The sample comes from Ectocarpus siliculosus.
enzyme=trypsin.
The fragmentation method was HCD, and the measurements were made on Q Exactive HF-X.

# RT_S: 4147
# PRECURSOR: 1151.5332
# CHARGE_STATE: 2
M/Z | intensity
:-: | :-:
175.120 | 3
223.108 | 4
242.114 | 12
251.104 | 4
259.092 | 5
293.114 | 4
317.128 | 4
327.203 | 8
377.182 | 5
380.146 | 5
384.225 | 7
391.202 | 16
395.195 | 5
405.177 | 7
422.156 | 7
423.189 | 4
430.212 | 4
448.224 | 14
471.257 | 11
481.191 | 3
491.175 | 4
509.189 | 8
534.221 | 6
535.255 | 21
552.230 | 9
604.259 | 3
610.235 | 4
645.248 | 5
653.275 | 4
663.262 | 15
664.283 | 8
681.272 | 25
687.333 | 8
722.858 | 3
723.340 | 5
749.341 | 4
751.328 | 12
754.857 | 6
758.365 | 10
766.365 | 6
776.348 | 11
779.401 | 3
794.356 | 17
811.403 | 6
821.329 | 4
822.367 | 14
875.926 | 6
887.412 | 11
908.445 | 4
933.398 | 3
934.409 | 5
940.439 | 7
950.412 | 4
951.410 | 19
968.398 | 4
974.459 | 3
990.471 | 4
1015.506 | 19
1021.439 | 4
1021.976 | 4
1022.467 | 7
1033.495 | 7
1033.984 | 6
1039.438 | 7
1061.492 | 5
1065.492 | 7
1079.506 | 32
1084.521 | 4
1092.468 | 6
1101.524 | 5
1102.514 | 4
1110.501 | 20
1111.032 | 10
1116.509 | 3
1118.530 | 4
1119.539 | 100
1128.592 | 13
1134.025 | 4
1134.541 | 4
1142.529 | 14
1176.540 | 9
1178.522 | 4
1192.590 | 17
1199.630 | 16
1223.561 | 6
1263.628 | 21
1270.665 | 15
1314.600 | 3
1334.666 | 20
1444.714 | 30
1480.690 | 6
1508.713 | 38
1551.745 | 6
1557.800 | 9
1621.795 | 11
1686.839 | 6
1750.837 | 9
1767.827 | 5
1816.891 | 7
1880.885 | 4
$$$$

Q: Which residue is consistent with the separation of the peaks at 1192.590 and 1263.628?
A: The gap amounts to 71.038; the matching residue is alanine (A) at residue mass 71.037.

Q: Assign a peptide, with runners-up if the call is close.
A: ATSYEEIC[+71.0371]AAIKEASESGPM[+15.9949]K (probable)

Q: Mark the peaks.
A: internal SY-CO 223.11, b3-H2O 242.11, internal SY 251.10, internal EE 259.09, internal YE 293.11, internal C[+71.0371]AA 317.13, y3-CH4SO 327.20, internal SYE 380.15, y4-CH4SO 384.23, y3 391.20, a4 395.20, b4-H2O 405.18, internal YEE 422.16, b4 423.19, y4-H2O 430.21, y4 448.22, y5-CH4SO 471.26, internal TSYE 481.19, internal SYEE 509.19, b5-H2O 534.22, y5 535.26, b5 552.23, a6 653.28, b6-H2O 663.26, b6 681.27, y7-CH4SO 687.33, y14-CH4SO^2+ 722.86, y7 751.33, y14^2+ 754.86, y8-CH4SO 758.37, a7 766.37, b7-H2O 776.35, y15-CH4SO^2+ 779.40, b7 794.36, y15^2+ 811.40, y8 822.37, y16^2+ 875.93, y9-CH4SO 887.41, y17-CH4SO^2+ 908.45, y9-H2O 933.40, y17^2+ 940.44, y9 951.41, b8 968.40, y10-CH4SO 1015.51, b9-H2O 1021.44, y18^2+ 1021.98, y19-CH4SO^2+ 1033.50, b9 1039.44, y10-H2O 1061.49, y19^2+ 1065.49, y10 1079.51, b10-H2O 1092.47, prec-CH4SO^2+ 1119.54, y11-CH4SO 1128.59, prec-H2O^2+ 1142.53, y11 1192.59, y12-CH4SO 1199.63, b11 1223.56, y12 1263.63, y13-CH4SO 1270.67, y13 1334.67, y14-CH4SO 1444.71, b13 1480.69, y14 1508.71, b14 1551.75, y15-CH4SO 1557.80, y15 1621.80, y16-CH4SO 1686.84, y16 1750.84, b16 1767.83

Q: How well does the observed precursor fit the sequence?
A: We calculate m/z 1151.5325, so the error is +0.6 ppm.